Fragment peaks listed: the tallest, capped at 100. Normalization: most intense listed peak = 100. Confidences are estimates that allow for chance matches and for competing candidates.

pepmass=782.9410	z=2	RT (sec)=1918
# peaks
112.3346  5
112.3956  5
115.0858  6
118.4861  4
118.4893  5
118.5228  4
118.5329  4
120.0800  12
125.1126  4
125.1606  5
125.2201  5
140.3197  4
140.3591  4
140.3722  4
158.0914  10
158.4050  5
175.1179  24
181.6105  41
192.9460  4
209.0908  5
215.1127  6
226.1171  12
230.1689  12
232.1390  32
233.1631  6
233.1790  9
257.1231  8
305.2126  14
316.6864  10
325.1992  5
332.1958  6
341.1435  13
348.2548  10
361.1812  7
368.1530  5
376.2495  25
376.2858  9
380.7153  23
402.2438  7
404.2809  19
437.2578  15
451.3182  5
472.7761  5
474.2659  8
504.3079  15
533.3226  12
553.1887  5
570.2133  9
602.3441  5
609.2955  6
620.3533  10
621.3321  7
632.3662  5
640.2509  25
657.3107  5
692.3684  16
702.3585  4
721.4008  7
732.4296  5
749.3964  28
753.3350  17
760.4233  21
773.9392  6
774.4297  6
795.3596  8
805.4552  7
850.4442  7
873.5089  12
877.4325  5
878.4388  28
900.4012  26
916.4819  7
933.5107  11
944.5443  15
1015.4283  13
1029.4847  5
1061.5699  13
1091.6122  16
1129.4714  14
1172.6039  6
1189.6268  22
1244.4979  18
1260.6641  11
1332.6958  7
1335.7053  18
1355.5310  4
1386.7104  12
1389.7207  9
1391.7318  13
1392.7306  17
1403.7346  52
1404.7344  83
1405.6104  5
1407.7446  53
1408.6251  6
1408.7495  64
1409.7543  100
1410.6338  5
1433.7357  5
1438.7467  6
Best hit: (+304.21)-AQQQLAFLEGR 99%
Modified residues: a TMTpro tag on the N-terminus | Elemental formula: C63[13C]7H114N18[15N]2O20 | Calculated mass: 1563.8694 Da | Error: -1.2 ppm | Cleavages seen: 10 of 10 | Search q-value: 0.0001 | From protein: Coiled-coil and C2 domain-containing protein 1A (CC2D1A, Q6P1N0) | Organism: Homo sapiens | Observed mass: 1563.867 Da | Order not shown by the fragments: none
Identified fragments: 120.0800 F immonium, 158.0914 y1-NH3, 175.1179 y1, 215.1127 y2-NH3, 232.1390 y2, 305.2126 cleaved tag, 332.1958 int(LAF), 348.2548 a1, 361.1812 y3, 376.2495 b1, 474.2659 y4, 504.3079 b2, 621.3321 y5, 632.3662 b3, 692.3684 y6, 732.4296 a4, 760.4233 b4, 773.9392 prec-H2O 2+, 774.4297 prec-NH3 2+, 805.4552 y7, 873.5089 b5, 916.4819 y8-NH3, 933.5107 y8, 944.5443 b6, 1061.5699 y9, 1091.6122 b7, 1172.6039 y10-NH3, 1189.6268 y10

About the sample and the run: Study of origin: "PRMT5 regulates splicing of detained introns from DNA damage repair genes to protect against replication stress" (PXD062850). This sample is of Homo sapiens origin. Digestion was done with trypsin. Setup: Orbitrap Eclipse, HCD.